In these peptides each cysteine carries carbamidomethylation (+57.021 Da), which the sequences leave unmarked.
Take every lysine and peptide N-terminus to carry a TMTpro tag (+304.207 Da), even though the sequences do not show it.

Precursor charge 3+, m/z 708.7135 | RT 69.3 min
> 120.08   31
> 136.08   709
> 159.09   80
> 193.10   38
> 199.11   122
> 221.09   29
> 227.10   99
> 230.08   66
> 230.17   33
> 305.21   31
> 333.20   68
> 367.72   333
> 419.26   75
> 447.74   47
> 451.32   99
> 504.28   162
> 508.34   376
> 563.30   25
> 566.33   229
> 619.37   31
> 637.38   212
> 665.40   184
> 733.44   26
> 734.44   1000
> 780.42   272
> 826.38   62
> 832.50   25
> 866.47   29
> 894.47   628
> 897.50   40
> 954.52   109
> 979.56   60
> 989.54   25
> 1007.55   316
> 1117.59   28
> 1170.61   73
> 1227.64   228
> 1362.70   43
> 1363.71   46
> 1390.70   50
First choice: NFVDNLYGYPEGK (99%)
Modified residues: only the fixed ones; Monoisotopic mass: 2123.1185 Da; Error: +0.1 ppm; Intensity explained: 91%; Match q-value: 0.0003; Order taken from the database: none
Fragment matches:
> 120.08   31 (imm F)
> 136.08   709 (imm Y)
> 159.09   80 (n/a)
> 193.10   38 (YG-CO internal)
> 199.11   122 (PE-CO internal)
> 221.09   29 (YG internal)
> 227.10   99 (PE internal)
> 230.08   66 (DN internal)
> 230.17   33 (n/a)
> 305.21   31 (whole tag)
> 333.20   68 (n/a)
> 367.72   333 (y4 2+)
> 419.26   75 (b1)
> 447.74   47 (n/a)
> 451.32   99 (y1)
> 504.28   162 (n/a)
> 508.34   376 (y2)
> 563.30   25 (n/a)
> 566.33   229 (b2)
> 619.37   31 (y3-H2O)
> 637.38   212 (y3)
> 665.40   184 (b3)
> 733.44   26 (n/a)
> 734.44   1000 (y4)
> 780.42   272 (b4)
> 826.38   62 (n/a)
> 832.50   25 (n/a)
> 866.47   29 (a5)
> 894.47   628 (b5)
> 897.50   40 (y5)
> 954.52   109 (y6)
> 979.56   60 (a6)
> 989.54   25 (b6-H2O)
> 1007.55   316 (b6)
> 1117.59   28 (y7)
> 1170.61   73 (b7)
> 1227.64   228 (b8)
> 1362.70   43 (a9)
> 1363.71   46 (a9 iso1)
> 1390.70   50 (b9)

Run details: This sample is of Mus musculus origin. The sample was digested using trypsin. For these spectra the fragmentation method was HCD.